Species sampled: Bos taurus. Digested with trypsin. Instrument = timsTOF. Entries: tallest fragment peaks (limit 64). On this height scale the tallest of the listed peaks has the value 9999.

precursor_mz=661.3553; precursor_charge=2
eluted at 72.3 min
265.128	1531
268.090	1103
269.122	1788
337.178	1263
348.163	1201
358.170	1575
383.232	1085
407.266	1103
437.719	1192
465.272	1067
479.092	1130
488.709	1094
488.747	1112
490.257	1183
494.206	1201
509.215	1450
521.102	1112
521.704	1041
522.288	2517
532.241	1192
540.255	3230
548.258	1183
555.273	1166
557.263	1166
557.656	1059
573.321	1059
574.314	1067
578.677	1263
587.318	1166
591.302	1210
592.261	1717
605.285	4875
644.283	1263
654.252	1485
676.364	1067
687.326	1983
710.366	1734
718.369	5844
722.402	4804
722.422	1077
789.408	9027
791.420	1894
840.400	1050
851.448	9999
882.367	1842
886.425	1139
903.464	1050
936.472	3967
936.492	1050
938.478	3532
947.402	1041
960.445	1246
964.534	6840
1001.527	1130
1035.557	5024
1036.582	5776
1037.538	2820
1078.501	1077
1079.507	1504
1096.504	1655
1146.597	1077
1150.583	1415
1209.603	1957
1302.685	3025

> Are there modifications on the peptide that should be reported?
None.

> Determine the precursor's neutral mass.
1320.696 Da = 2 × (m/z − 1.00728).

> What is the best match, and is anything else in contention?
ASQALESLDFLK (near certain, 99%)

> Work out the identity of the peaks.
m/z 269.12: b3-H2O
m/z 358.17: b4
m/z 407.27: y3
m/z 522.29: y4
m/z 687.33: b7
m/z 722.40: y6
m/z 851.45: y7
m/z 964.53: y8
m/z 1035.56: y9
m/z 1146.60: y10-NH3